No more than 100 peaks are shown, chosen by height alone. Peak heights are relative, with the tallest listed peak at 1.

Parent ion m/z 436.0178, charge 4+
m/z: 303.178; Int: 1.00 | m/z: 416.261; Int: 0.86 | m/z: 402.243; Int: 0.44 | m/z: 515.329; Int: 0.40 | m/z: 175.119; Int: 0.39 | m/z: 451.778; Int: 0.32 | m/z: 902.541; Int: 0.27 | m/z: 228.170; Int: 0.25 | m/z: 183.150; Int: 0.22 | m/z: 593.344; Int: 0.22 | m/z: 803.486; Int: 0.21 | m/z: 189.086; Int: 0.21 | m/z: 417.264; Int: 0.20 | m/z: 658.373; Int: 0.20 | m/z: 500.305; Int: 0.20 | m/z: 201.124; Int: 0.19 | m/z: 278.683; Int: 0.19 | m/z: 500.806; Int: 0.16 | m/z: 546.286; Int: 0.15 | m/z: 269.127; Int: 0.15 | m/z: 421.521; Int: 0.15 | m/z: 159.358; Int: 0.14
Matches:
  VKEVLPHVPLNVIQR, probability 99%
Molecular formula: C80H137N23O20
Error: +0.6 ppm
Explained intensity: 72%
Bonds covered: 8 of 14
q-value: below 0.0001
Protein match: Lipid droplet-regulating VLDL assembly factor AUP1 (Aup1, P70295)
Protein's organism: Mus musculus
Stretches of unproven order: V1-K2, E3-H7, L10-N11
Identified fragments: 175.119 y1, 228.170 b2, 303.178 y2, 402.243 b7^2, 416.261 y3, 417.264 y3 13C, 451.778 b8^2, 500.305 b9^2, 500.806 b9^2 13C, 515.329 y4, 803.486 b7, 902.541 b8

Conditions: The biological source of the sample is Mus musculus. The peptides come from proteins digested with trypsin. Setup: Orbitrap Exploris 480, HCD.